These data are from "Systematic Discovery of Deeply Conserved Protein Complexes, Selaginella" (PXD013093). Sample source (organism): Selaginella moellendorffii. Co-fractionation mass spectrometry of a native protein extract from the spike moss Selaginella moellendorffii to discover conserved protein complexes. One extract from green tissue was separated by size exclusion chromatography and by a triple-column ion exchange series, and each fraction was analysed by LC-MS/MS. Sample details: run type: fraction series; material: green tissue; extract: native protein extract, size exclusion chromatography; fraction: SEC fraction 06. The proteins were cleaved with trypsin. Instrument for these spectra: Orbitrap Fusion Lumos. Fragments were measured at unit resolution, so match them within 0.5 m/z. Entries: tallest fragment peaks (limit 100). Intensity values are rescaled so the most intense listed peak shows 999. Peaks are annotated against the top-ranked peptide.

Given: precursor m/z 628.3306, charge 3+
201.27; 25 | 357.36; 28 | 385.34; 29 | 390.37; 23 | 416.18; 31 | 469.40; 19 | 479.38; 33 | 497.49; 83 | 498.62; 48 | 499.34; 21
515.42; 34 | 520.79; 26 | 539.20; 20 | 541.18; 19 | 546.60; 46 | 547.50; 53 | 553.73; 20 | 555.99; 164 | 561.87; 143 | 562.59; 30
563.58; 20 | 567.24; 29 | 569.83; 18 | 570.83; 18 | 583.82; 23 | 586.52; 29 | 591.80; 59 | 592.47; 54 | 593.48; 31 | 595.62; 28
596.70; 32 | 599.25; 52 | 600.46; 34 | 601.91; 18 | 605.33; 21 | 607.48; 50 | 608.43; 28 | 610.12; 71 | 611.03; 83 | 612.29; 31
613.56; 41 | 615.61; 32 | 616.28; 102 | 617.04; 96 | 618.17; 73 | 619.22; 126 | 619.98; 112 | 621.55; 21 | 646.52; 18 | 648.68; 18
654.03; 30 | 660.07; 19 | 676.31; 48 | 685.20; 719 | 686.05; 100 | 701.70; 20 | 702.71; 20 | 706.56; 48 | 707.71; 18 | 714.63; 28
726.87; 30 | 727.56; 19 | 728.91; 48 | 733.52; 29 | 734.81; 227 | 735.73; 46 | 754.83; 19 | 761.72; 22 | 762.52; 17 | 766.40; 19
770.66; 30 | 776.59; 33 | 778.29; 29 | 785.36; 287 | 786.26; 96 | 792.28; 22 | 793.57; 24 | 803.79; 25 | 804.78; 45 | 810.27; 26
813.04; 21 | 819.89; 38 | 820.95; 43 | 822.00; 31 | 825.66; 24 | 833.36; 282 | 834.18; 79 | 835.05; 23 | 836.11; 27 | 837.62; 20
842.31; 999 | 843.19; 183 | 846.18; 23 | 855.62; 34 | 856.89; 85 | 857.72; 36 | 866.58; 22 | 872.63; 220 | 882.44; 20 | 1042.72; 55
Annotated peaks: 733.52 = y6, 685.20 = y11++, 785.36 = y13++, 842.31 = y14++, 561.87 = y14+++, 201.27 = b2, 515.42 = b5, 619.22 = b11++, 734.81 = b13++ or y12++, 833.36 = y14-H2O++ or y14-NH3++
Best hit: SLNTVWAQHLSDDLKR
Probability: 0.99
Monoisotopic mass: 1881.9697 Da | Mass error: +0.1 ppm | Bond coverage: 5 of 15 | Precursor neutral mass: 1881.970 Da | Stretches of unproven order: S1-L2, T4-V5, W6-L10, D12-R16